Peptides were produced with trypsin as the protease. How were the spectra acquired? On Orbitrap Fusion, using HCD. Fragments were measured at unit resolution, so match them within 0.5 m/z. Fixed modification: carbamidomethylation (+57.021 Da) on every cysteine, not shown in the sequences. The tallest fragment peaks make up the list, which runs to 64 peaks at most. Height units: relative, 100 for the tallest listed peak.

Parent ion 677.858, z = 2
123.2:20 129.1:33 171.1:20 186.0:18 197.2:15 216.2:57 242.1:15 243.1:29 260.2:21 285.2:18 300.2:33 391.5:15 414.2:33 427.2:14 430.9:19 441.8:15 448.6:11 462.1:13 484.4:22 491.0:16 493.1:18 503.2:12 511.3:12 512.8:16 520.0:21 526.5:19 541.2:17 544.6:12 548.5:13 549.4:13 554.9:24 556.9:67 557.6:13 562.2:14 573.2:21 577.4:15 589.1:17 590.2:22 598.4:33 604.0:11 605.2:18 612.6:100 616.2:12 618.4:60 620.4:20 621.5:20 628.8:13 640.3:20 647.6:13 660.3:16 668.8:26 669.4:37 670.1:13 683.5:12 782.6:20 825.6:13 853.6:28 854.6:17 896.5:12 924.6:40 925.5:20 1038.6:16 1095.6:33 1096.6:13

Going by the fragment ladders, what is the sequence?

Precursor m/z 677.858, charge 2+, neutral mass 1353.701 Da.

Start at 1.007 (a proton) and follow the b series from the N-terminus:
b2 285.2: +284.2 = a gap (could be F + H, or H + M(+15.99), or K/Q + R, in either order)
b3 414.2: +129.0 = E
b4 511.3: +97.1 = P
b5 640.3: +129.0 = E
b7 782.6: +142.3 = possibly A + A
b8 853.6: +71.0 = A
b9 924.6: +71.0 = A
b(n) 1038.6: +114.0 = possibly N, or G + G
b(n) 1095.6: +57.0 = G
Subtract the last b ion from the whole peptide (MH+, less water): 241.1 = a gap (could be K/Q + L/I, in either order)

So far the sequence reads <284.2>EPE<142.3>AA<114.0>G<241.1>, with masses in place of the unread parts.

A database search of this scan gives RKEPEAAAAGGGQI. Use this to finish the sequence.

284.2 = RK (calculated 284.196)
142.3 = AA (calculated 142.074)
114.0 = GG (calculated 114.043)
241.1 = QI (calculated 241.143)
The whole peptide comes to 1353.700 Da, against 1353.701 measured.

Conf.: confident, 99%
Ions assigned:
y2: 260.2
y7: 573.2
b2: 285.2
b3: 414.2
b4: 511.3
b5: 640.3
b7: 782.6
b8: 853.6
b9: 924.6
b11: 1038.6
b12: 1095.6
b13²⁺: 612.6
y2-H2O: 242.1
y3-NH3: 300.2
a1: 129.1
a6: 683.5
a9: 896.5
precursor-H2O²⁺: 668.8
b8 M+1: 854.6
b9 M+1: 925.5
b12 M+1: 1096.6